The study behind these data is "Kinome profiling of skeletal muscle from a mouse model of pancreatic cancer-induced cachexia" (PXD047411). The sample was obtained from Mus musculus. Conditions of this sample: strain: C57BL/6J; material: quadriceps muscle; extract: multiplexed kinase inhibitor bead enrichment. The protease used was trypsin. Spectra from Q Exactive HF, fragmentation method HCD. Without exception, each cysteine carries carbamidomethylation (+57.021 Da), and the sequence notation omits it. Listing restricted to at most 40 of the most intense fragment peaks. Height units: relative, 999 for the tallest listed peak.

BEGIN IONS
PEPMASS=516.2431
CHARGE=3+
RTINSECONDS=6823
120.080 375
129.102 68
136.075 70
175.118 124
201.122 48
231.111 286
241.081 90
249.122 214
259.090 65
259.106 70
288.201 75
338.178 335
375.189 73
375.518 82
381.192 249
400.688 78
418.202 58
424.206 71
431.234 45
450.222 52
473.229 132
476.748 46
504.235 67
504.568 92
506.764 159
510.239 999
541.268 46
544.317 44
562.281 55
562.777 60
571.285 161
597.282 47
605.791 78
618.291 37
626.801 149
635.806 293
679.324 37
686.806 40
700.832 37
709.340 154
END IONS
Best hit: no reliable match
Observed mass: 1545.707 Da